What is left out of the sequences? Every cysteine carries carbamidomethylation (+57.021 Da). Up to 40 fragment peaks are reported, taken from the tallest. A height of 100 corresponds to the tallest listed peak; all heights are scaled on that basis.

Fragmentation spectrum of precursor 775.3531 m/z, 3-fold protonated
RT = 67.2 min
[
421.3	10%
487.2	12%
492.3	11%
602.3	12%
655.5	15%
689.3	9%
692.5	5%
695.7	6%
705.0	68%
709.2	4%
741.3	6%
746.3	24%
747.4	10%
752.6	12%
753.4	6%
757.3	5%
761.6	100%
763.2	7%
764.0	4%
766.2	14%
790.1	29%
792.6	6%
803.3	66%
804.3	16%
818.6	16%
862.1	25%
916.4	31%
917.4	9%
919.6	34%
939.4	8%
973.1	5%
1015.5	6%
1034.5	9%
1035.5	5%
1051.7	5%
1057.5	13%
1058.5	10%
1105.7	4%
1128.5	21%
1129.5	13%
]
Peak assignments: 487.2 -> y4; 602.3 -> y5; 689.3 -> y6; 746.3 -> y7; 803.3 -> y8; 916.4 -> y9; 1015.5 -> y10; 1128.5 -> y11; 792.6 -> y16 2+; 1105.7 -> y21 2+; 741.3 -> b6; 655.5 -> b12 2+; 705.0 -> b13 2+; 761.6 -> b14 2+; 790.1 -> b15 2+; 818.6 -> b16 2+; 862.1 -> b17 2+; 919.6 -> b18 2+; 747.4 -> y7 13C; 804.3 -> y8 13C; 917.4 -> y9 13C; 1129.5 -> y11 13C
Proposed peptide: NRDPEEPDGGELVLGGSDPAHY
Posterior probability: 90%
Modifications: none | Chemical formula: C98H146N28O38 | Mass error: +0.9 ppm | Explained intensity: 79% | Backbone bonds with an ion: 10 of 21 | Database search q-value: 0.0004 | From protein: Napsin-A (NAPSA, O96009) | Location: 222-243 | Protein's organism: Homo sapiens | Neutral mass: 2323.037 Da

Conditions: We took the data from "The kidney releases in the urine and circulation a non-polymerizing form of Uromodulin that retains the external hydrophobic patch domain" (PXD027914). Species sampled: Homo sapiens. Recorded for this sample: method: Orbitrap Fusion Lumos, chymotrypsin digest, CID. Proteolytic enzyme: chymotrypsin. Fragmentation = CID. Fragment m/z values are accurate only to about 0.5.